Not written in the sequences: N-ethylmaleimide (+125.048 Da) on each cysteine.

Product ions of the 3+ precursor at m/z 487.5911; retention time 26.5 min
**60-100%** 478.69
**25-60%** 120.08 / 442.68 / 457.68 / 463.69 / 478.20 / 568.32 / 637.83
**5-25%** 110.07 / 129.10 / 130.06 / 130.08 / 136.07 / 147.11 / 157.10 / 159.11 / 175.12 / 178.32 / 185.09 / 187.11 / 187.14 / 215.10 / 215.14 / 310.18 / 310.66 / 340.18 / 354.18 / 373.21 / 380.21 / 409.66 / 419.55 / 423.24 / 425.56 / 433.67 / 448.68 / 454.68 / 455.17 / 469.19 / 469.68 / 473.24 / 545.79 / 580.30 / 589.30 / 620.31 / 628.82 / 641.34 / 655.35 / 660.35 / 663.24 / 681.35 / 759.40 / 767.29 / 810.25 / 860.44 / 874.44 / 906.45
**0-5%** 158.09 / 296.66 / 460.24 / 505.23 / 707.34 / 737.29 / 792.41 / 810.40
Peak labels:
175.12  y1
568.32  y5
655.35  y6
792.41  y7
906.45  y8
545.79  y10++
589.30  y11++
637.83  y12++
425.56  y12+++
681.35  y13++
187.11  b2
158.09  y1-NH3
580.30  y11-H2O++
628.82  y12-H2O++
159.11  a2
620.31  int(PSLANH)
110.07  imm H
ID: VSPSLANHSPAQPR
Posterior probability: 0.99
Modified residues: none | Molecular formula: C62H101N21O20 | Monoisotopic mass: 1459.7532 Da | Precursor error: -1.2 ppm | Protein match: Cell wall surface anchor family protein (FGENESH: predicted gene_12.136, A0A0K3CNQ7) | Species: Rhodotorula toruloides

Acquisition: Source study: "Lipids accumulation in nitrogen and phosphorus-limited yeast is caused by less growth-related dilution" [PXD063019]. Species in the dataset: Yarrowia lipolytica and Rhodotorula toruloides. Conditions of this sample: strain: IFO0880; material: cells; method: label-free data-dependent acquisition, Orbitrap Fusion Lumos. Digestion enzyme: trypsin. Fragmentation method: HCD.